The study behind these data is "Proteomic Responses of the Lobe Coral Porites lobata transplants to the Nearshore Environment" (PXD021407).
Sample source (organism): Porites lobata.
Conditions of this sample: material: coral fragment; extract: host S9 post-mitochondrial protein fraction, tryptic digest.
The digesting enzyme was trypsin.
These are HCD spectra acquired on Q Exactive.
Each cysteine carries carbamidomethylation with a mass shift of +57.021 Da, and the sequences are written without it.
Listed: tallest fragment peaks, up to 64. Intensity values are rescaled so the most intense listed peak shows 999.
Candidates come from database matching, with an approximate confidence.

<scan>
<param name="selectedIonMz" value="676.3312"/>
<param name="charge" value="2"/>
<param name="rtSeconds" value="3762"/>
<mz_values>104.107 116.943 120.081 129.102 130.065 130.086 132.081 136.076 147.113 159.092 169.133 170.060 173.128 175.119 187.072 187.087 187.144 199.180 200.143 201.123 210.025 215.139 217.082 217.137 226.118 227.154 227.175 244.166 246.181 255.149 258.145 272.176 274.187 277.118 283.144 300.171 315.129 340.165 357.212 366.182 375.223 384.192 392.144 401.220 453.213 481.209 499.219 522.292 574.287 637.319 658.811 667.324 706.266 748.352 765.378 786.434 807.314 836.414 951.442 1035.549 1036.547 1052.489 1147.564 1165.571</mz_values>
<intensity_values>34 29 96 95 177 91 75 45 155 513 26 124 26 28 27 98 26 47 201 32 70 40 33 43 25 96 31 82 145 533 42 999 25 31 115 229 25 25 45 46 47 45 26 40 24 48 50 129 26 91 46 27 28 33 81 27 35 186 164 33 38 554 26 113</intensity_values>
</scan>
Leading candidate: WLTDAQDFEVK, probability 0.99
Chemical formula: C62H90N14O20
Calculated mass: 1350.6456 Da
Matched intensity: 63%
Bonds covered: 10 of 10
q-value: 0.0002
Neutral mass: 1350.648 Da
Stretches of unproven order: none
Matched peaks: [(120.081, "immonium F"), (129.102, "y1-H2O"), (130.086, "y1-NH3"), (147.113, "y1"), (159.092, "immonium W"), (187.072, "internal DA"), (187.144, "internal LT-CO"), (215.139, "internal LT"), (217.082, "internal TD"), (246.181, "y2"), (272.176, "a2"), (277.118, "internal FE"), (300.171, "b2"), (315.129, "internal DAQ"), (357.212, "y3-H2O"), (375.223, "y3"), (392.144, "internal DFE"), (401.220, "b3"), (522.292, "y4"), (574.287, "y10-H2O++"), (637.319, "y5"), (667.324, "parent-H2O++"), (748.352, "y6-NH3"), (765.378, "y6"), (836.414, "y7"), (951.442, "y8"), (1052.489, "y9"), (1147.564, "y10-H2O"), (1165.571, "y10")]